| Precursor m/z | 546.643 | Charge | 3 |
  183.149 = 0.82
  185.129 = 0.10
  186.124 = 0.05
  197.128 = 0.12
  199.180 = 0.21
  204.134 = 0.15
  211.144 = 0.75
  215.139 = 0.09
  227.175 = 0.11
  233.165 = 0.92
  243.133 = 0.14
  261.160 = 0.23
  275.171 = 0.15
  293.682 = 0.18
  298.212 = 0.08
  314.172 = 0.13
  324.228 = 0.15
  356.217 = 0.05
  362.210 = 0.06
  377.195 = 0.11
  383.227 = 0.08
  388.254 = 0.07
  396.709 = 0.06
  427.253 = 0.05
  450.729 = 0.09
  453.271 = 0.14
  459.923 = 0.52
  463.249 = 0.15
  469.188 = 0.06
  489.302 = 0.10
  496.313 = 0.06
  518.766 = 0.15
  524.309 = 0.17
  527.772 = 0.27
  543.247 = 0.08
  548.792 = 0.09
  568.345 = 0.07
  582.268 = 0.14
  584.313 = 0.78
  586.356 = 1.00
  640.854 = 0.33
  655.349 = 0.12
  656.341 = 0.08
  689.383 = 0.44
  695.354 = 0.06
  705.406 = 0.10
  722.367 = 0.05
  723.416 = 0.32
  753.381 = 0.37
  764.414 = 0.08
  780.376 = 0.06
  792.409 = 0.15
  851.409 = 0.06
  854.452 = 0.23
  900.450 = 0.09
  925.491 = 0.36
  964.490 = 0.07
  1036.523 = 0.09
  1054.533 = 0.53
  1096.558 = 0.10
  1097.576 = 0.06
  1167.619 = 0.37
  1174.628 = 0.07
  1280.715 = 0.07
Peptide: LFPLIQ[+0.9840]AMHPTLAGK [near certain, 99%]
Modified residues: deamidation on Q6
Chemical formula: C77H124N18O19S
Monoisotopic mass: 1636.9011 Da
Matched peaks: 204.134 -> y2 | 275.171 -> y3 | 388.254 -> y4 | 489.302 -> y5 | 586.356 -> y6 | 293.682 -> y6++ | 723.416 -> y7 | 362.210 -> y7++ | 854.452 -> y8 | 925.491 -> y9 | 463.249 -> y9++ | 1054.533 -> y10 | 527.772 -> y10++ | 1167.619 -> y11 | 584.313 -> y11++ | 640.854 -> y12++ | 689.383 -> y13++ | 459.923 -> y13+++ | 261.160 -> b2 | 186.124 -> y2-H2O | 568.345 -> y6-H2O | 705.406 -> y7-H2O | 1036.523 -> y10-H2O | 518.766 -> y10-H2O++ | 233.165 -> a2 | 183.149 -> int PL-CO | 185.129 -> int LA | 197.128 -> int TL-H2O | 199.180 -> int LI-CO | 211.144 -> int PL | 215.139 -> int TL | 227.175 -> int LI | 243.133 -> int IQ[+0.9840] | 314.172 -> int IQ[+0.9840]A | 324.228 -> int PLI | 356.217 -> int LIQ[+0.9840] | 383.227 -> int PTLA | 427.253 -> int LIQ[+0.9840]A | 453.271 -> int PLIQ[+0.9840] | 469.188 -> int Q[+0.9840]AMH | 524.309 -> int PLIQ[+0.9840]A | 655.349 -> int PLIQ[+0.9840]AM

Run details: This one is from Homo sapiens. Experimental condition: run type: fraction series; material: cell lysate tryptic digest; method: 2D SCX-RP UHPLC-MS/MS, short gradients; fraction: SCX 100 mM salt step. Cleaved with trypsin. The data were collected using HCD fragmentation.